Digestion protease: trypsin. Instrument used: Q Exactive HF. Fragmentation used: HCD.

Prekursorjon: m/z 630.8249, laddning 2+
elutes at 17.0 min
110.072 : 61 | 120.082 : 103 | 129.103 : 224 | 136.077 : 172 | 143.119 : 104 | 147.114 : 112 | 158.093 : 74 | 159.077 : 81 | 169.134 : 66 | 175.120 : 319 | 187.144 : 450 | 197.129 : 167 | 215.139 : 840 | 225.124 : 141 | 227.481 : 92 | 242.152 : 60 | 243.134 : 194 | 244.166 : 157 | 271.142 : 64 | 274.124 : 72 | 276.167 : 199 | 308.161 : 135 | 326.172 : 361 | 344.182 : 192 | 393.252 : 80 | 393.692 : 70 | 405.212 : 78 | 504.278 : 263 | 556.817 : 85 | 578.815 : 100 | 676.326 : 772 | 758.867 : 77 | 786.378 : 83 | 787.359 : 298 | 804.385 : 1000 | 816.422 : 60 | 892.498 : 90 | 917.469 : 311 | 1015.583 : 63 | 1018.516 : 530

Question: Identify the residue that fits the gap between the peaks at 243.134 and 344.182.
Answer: Measured gap 101.048 versus residue mass 101.048: a match to threonine (T).

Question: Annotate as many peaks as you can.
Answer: 175.12 [y_1 +R] | 276.17 [y_2 +T] | 405.21 [y_3 +E] | 504.28 [y_4 +V] | 676.33 [y_6 +GD] | 804.39 [y_7 +Q] | 917.47 [y_8 +I] | 1018.52 [y_9 +T] | 243.13 [b_2 +EI] | 344.18 [b_3 +T] | 158.09 [y_1-NH3] | 786.38 [y_7-H2O] | 787.36 [y_7-NH3] | 393.69 [y_7-H2O++] | 225.12 [b_2-H2O] | 326.17 [b_3-H2O] | 215.14 [a_2] | 242.15 [int. IQ]

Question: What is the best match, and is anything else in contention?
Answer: EITIQGDVETR 0.99